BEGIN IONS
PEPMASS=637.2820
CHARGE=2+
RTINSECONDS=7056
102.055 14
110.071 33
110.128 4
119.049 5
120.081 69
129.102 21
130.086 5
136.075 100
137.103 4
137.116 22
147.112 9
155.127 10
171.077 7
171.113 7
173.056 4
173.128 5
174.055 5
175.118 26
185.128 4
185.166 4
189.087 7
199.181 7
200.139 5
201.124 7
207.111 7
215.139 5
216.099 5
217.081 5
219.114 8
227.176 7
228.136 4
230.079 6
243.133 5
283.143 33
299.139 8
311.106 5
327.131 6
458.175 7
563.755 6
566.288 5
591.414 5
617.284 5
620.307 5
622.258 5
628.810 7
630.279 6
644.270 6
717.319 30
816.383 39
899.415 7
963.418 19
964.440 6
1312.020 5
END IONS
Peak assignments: 175.118 [y1] | 630.279 [y4] | 717.319 [y5] | 816.383 [y6] | 963.418 [y7] | 563.755 [y8^2] | 458.175 [b3] | 644.270 [b5] | 283.143 [a2] | 299.139 [internal-YY-28] | 311.106 [internal-YM(ox)] | 327.131 [internal-YY] | 102.055 [imm. E] | 120.081 [imm. F] | 136.075 [imm. Y]
Possible peptides:
- FYM(ox)VSYYER, 99%
Formula: C60H80N12O17S
Calculated mass: 1272.5485 Da
Error: +0.7 ppm
Explained intensity: 57%
From protein: WD repeat-containing protein 7 (WDR7, Q9Y4E6)
Organism: Homo sapiens
Measured neutral mass: 1272.549 Da
Residues the ladder does not order: Y6-E8

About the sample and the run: Source species: Homo sapiens. Experimental condition: material: FFPE prostate tissue; method: super-SILAC spike-in, SAX fractionation, Q Exactive. The enzyme used for digestion was trypsin. Fragmentation method: HCD.